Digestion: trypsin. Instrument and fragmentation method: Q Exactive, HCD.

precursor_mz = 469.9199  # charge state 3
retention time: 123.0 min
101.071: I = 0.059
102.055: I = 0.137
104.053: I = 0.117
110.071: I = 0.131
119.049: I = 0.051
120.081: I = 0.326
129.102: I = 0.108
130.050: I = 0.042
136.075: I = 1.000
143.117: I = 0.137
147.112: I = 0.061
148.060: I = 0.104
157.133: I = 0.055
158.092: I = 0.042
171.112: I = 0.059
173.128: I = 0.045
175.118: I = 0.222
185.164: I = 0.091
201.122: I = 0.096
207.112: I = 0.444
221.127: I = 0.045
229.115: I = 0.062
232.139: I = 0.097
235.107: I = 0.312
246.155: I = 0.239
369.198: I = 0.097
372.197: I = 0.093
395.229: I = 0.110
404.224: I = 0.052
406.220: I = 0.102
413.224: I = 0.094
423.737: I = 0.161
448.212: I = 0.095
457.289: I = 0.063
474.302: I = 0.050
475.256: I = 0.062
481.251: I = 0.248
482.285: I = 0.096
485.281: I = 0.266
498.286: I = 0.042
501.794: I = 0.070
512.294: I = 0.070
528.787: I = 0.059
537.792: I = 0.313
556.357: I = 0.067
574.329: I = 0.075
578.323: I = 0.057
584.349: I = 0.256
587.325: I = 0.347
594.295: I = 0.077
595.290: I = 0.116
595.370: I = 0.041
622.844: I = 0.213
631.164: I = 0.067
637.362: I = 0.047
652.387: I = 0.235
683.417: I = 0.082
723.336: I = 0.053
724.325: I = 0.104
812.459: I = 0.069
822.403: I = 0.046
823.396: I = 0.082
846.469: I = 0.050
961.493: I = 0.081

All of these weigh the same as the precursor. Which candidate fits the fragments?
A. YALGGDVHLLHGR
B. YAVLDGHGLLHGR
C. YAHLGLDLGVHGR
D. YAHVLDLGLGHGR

Option: B; peptide: YAVLDGHGLLHGR. b and y ions that find a matching peak: 8 for A, 15 for B, 6 for C and 6 for D.

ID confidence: firm, 99%
Assigned peaks:
110.07,imm H
136.08,imm Y
143.12,int AV-28
158.09,y1-17
171.11,int AV
175.12,y1
201.12,int LD-28
207.11,a2
229.12,int LD
232.14,y2
235.11,b2
369.20,y3
395.23,y7^2
423.74,y8^2
481.25,y9^2
482.29,y4
528.79,y10-18^2
537.79,y10^2
578.32,y11-18^2
587.33,y11^2
595.37,y5
622.84,y12^2
652.39,y6
846.47,y8
961.49,y9